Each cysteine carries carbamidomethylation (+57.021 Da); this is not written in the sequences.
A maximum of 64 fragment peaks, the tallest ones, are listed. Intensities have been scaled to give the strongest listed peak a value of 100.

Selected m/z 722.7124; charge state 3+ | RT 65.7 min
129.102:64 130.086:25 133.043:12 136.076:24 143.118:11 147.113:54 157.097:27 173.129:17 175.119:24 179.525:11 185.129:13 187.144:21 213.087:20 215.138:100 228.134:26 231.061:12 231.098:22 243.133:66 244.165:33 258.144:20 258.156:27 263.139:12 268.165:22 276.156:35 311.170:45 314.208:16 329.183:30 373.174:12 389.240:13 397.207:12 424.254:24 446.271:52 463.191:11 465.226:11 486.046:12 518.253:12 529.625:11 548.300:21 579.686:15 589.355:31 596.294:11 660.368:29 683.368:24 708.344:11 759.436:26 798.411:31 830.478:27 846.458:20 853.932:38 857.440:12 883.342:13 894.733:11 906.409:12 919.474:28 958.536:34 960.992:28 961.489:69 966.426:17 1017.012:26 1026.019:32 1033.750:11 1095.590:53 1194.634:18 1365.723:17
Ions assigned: 175.119 [y1+] | 446.271 [y4+] | 660.368 [y6+] | 759.436 [y7+] | 830.478 [y8+] | 958.536 [y9+] | 1095.590 [y10+] | 548.300 [y10++] | 1365.723 [y13+] | 683.368 [y13++] | 798.411 [y15++] | 919.474 [y17++] | 157.097 [b1+] | 228.134 [b2+] | 329.183 [b3+] | 258.156 [y2-H2O+] | 853.932 [y16-H2O++] | 960.992 [y18-H2O++] | 961.489 [y18-NH3++] | 311.170 [b3-H2O+] | 424.254 [b4-H2O+] | 129.102 [a1+] | 187.144 [internal TL-CO] | 213.087 [internal ET-H2O] | 215.138 [internal TL] | 231.098 [internal ET] | 243.133 [internal LE] | 373.174 [internal TEAA]
Best match: [Carbamyl]-LATLETEAAQHQAVVDGLTR
ID confidence: almost certain
Modifications: carbamylation on the N-terminus
Formula: C91H152N28O33
Calculated monoisotopic mass: 2165.1077 Da
Error: +3.6 ppm
Matched intensity: 61%
Bond coverage: 12 of 19
Protein: Protein phosphatase 1 regulatory subunit 21 (PPP1R21, Q6ZMI0)
Location: 144-163
Species: Homo sapiens
Observed mass: 2165.115 Da

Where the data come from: Derived from Homo sapiens. Conditions of this sample: clinical group: histologically normal; time: adult; material: CD4+ T cells; extract: basic reversed-phase peptide fractionation; method: basic reversed-phase fractionation, LTQ Orbitrap Elite; fraction: 07. Protease: trypsin. Fragmentation was carried out by HCD.